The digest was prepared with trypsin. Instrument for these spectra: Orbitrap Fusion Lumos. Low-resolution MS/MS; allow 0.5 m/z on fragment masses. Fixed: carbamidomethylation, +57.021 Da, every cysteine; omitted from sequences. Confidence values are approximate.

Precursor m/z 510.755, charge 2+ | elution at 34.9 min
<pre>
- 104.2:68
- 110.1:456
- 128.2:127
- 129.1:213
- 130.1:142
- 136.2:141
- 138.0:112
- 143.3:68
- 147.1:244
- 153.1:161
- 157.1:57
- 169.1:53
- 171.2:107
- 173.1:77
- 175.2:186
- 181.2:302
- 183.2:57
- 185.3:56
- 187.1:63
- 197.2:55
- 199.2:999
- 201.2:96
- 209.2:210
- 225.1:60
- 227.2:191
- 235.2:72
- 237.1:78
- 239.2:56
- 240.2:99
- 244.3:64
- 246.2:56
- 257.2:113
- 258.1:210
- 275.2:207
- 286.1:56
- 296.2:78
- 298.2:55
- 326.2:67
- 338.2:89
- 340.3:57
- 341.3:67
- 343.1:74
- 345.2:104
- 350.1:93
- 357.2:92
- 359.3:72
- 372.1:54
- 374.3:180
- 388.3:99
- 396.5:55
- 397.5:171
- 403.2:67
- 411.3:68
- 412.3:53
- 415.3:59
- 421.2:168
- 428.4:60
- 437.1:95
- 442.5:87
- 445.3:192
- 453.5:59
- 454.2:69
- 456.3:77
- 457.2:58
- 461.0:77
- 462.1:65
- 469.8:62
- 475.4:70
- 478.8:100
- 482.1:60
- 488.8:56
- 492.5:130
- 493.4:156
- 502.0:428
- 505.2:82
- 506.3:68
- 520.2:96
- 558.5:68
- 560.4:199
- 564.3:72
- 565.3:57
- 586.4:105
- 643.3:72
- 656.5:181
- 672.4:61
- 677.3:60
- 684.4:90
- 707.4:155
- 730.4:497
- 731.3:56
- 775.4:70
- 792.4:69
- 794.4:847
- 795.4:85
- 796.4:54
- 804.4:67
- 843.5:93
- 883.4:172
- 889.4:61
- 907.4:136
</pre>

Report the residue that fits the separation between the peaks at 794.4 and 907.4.
For a gap of 113.0, the match is leucine or isoleucine (L/I), with residue mass 113.1.

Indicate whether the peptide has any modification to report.
Yes. Modification entry: acetylation on the N-terminus and oxidation on M4.

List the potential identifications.
[+42.0106]-ALSM[+15.9949]DAVQK
P(correct): 85%
Also possible: none of these - 15%

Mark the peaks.
147.1 y1, 275.2 y2, 374.3 y3, 445.3 y4, 560.4 y5, 707.4 y6, 794.4 y7, 907.4 y8, 227.2 b2, 129.1 y1-H2O, 257.2 y2-H2O, 258.1 y2-NH3, 357.2 y3-NH3, 428.4 y4-NH3, 889.4 y8-H2O, 209.2 b2-H2O, 296.2 b3-H2O, 199.2 a2, 286.1 a3, 502.0 precursor-H2O^2, 795.4 y7 M+1

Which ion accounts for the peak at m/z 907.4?
m/z 907.4, ion y8, the last 8 residues (LSMDAVQK), charge 1+.